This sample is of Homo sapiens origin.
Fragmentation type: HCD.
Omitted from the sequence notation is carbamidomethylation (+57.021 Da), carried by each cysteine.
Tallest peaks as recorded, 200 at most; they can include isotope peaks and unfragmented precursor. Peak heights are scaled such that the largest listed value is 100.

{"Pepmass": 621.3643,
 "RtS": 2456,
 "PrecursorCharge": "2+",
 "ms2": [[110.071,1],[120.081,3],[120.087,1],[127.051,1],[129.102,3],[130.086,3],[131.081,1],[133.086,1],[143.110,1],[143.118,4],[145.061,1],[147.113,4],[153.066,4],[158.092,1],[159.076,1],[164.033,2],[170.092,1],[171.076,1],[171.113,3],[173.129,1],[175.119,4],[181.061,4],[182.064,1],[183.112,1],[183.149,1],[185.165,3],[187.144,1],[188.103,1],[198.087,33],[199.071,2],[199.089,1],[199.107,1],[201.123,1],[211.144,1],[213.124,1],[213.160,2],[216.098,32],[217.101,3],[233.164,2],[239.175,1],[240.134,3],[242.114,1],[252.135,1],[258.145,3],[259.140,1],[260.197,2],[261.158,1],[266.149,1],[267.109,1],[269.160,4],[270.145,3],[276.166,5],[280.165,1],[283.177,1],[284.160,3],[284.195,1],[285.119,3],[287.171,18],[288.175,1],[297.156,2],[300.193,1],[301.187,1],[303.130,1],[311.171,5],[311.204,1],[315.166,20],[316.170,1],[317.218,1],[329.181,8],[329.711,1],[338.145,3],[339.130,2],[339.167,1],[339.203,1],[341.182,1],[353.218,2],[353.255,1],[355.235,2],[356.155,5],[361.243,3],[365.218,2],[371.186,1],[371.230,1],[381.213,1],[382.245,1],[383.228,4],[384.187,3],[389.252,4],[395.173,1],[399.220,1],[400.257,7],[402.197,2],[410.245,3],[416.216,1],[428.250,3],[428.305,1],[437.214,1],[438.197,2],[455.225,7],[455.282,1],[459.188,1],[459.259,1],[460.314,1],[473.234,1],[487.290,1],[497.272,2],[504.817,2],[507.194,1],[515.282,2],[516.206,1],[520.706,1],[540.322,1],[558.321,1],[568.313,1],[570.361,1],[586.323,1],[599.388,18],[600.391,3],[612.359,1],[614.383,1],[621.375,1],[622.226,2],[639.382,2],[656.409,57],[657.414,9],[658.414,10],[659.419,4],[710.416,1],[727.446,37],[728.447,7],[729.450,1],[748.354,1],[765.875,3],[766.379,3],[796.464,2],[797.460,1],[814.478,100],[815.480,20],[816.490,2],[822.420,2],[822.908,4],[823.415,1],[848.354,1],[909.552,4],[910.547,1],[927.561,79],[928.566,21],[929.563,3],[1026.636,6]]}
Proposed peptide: GSAVLSAGPIITR
Confidence: near certain, 99%
Modifications: none; Molecular formula: C54H96N16O17; Error: +0.1 ppm; Explained intensity: 79%; Protein match: Zona pellucida-like domain-containing protein 1 (ZPLD1, Q8TCW7); Position in protein: 334-346; Protein's organism: Homo sapiens; Observed mass: 1240.714 Da; Order taken from the database: G1-S2, P9-I10
Fragment assignments: 175.119 = y1, 276.166 = y2, 389.252 = y3, 599.388 = y5, 656.409 = y6, 727.446 = y7, 814.478 = y8, 927.561 = y9, 1026.636 = y10, 145.061 = b2, 216.098 = b3, 315.166 = b4, 428.250 = b5, 515.282 = b6, 586.323 = b7, 158.092 = y1-NH3, 259.140 = y2-NH3, 639.382 = y6-NH3, 710.416 = y7-NH3, 796.464 = y8-H2O, 909.552 = y9-H2O, 455.282 = y9-H2O(2+), 504.817 = y10-H2O(2+), 127.051 = b2-H2O, 198.087 = b3-H2O, 297.156 = b4-H2O, 497.272 = b6-H2O, 568.313 = b7-H2O, 188.103 = a3, 287.171 = a4, 400.257 = a5, 487.290 = a6, 558.321 = a7, 612.359 = parent-H2O(2+), 131.081 = SA-CO internal, 143.118 = AV-CO internal, 159.076 = SA internal, 171.113 = AV internal, 173.129 = LS-CO internal, 183.112 = LS-H2O internal, 183.149 = PI-CO internal, 185.165 = VL-CO internal, 201.123 = LS internal, 211.144 = PI internal, 213.160 = VL internal, 240.134 = SAV-H2O internal, 258.145 = SAV internal, 284.195 = AVL internal, 300.193 = VLS internal, 329.181 = LSAG internal, 339.203 = AGPI internal, 371.230 = SAVL internal, 199.089 = b3-H2O isotope, 217.101 = b3 isotope, 288.175 = a4 isotope, 316.170 = b4 isotope, 600.391 = y5 isotope, 657.414 = y6 isotope, 728.447 = y7 isotope, 729.450 = y7 2nd isotope, 797.460 = y8-H2O isotope, 815.480 = y8 isotope, 816.490 = y8 2nd isotope, 928.566 = y9 isotope, 929.563 = y9 2nd isotope